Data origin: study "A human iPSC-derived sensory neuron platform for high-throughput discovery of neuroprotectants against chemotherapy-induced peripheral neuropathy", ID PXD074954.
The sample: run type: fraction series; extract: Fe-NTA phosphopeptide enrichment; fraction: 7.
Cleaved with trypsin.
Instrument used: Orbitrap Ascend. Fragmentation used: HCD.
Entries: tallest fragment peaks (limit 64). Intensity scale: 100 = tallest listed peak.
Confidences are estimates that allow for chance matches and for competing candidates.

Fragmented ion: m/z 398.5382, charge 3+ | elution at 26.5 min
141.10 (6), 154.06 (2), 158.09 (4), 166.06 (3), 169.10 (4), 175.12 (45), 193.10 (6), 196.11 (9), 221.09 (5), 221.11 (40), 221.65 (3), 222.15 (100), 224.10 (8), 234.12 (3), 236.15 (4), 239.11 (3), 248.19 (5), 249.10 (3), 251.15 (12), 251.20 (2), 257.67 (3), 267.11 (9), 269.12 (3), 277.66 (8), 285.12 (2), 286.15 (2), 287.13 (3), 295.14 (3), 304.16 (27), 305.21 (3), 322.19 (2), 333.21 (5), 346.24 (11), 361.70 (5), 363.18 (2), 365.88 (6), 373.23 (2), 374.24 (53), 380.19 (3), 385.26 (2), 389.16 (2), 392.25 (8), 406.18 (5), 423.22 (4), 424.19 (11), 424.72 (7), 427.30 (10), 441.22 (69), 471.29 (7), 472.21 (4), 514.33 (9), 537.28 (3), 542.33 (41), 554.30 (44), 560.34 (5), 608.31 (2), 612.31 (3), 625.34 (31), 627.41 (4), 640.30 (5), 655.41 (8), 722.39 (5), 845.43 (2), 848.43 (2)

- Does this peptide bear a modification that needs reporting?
  Yes, this peptide has a TMTpro tag on the N-terminus and phosphorylation on S1.

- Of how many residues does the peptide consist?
  7 residues long.

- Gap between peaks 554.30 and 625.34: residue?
  The spacing of 71.04 matches alanine (A), whose residue mass is 71.04.

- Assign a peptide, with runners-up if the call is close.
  {"[+304.2071]-S[+79.9663]PALHER": "firm"}

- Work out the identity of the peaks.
  141.10 PA-CO internal; 158.09 y1-NH3; 169.10 PA internal; 175.12 y1; 221.11 y3²⁺; 239.11 HE-CO internal; 249.10 HE-H2O internal; 251.15 LH internal; 267.11 HE internal; 277.66 y4²⁺; 286.15 y2-H2O; 287.13 y2-NH3; 304.16 y2; 305.21 whole tag; 322.19 ALH internal; 361.70 y6²⁺; 365.88 parent-H3PO4³⁺; 380.19 LHE internal; 424.19 y3-NH3; 441.22 y3; 471.29 b2-H3PO4; 472.21 b1; 537.28 y4-NH3; 542.33 b3-H3PO4; 554.30 y4; 608.31 y5-NH3; 612.31 a3; 625.34 y5; 640.30 b3; 655.41 b4-H3PO4; 722.39 y6

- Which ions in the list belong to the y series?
  y1, y2, y3, y4, y5 and y6.